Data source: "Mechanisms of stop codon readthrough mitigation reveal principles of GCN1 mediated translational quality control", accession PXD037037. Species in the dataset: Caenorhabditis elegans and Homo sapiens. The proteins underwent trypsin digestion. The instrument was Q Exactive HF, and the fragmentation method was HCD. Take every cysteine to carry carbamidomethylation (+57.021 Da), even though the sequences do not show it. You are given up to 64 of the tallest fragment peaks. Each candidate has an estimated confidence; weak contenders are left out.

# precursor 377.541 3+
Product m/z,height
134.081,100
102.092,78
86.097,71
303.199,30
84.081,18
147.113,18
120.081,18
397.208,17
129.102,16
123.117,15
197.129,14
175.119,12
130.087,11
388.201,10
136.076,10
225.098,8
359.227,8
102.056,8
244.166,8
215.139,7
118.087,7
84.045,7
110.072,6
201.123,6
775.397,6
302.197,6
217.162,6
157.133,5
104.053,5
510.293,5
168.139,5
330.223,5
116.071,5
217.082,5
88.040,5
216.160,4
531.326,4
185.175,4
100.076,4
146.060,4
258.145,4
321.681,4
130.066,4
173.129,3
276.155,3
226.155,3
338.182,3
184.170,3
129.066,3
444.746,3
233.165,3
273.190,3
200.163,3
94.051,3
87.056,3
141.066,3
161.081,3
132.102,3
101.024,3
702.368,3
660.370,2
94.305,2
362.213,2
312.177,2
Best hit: ELIDEIRDK (99%)
Molecular formula: C48H83N13O18
Share of listed intensity explained: 29%
Protein's organism: Caenorhabditis elegans
Measured neutral mass: 1129.601 Da
Order not fixed by the main ion series: E1-L2, I6-D8
Interpreted peaks: 84.045 = E-H2O immonium, 84.081 = K-NH3 immonium, 86.097 = L/I immonium, 88.040 = D immonium, 102.056 = a1, 129.102 = y1-H2O, 130.087 = y1-NH3, 147.113 = y1, 215.139 = a2, 321.681 = y5-H2O^2, 388.201 = y6^2, 444.746 = y7^2, 531.326 = y4, 660.370 = y5, 775.397 = y6